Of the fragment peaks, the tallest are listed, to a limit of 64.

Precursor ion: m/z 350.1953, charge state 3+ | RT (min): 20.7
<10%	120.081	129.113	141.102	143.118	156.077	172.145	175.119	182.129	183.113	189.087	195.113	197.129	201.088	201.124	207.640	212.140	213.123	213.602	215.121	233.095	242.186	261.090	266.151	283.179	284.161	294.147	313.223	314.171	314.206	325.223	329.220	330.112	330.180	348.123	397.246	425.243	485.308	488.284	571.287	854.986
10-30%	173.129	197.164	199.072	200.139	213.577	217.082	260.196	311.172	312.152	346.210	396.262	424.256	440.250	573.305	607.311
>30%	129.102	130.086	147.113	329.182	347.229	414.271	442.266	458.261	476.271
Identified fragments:
ion	m/z
y(1)	147.113
y(2)	260.196
y(3)	347.229
y(4)	476.271
y(5)	607.311
b(2)	200.139
b(3)	329.182
b(4)	442.266
b(5)	573.305
y(1)-H2O	129.102
y(1)-NH3	130.086
y(2)-H2O	242.186
y(3)-H2O	329.220
y(4)-H2O	458.261
b(2)-H2O	182.129
b(2)-NH3	183.113
b(3)-H2O	311.172
b(3)-NH3	312.152
b(4)-H2O	424.256
b(4)-NH3	425.243
b(4)-NH3²⁺	213.123
a(2)	172.145
a(4)	414.271
int SI-CO	173.129
int ES-CO	189.087
int ES-H2O	199.072
int AE	201.088
int SI	201.124
int ES	217.082
int ME-CO	233.095
int ME	261.090
int AEI	314.171
int MES-H2O	330.112
int MES	348.123
Top candidate: KAEIMESIK
Estimated probability: 99%
Mods: none; Monoisotopic mass: 1047.5634 Da; Share of listed intensity explained: 81%; Source protein: Structural maintenance of chromosomes protein 1A (SMC1A, Q14683); Protein positions: 500-508; Neutral mass: 1047.564 Da; Order taken from the database: K1-A2

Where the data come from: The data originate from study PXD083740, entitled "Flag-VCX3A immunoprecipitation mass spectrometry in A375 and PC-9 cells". Taxonomy: Homo sapiens. Sample conditions: material: nuclear extract; genotype: doxycycline-inducible 3xFlag-VCX3A; extract: anti-Flag immunoprecipitate. Proteolysis: trypsin. Note that the data were acquired on Q Exactive HF with HCD fragmentation.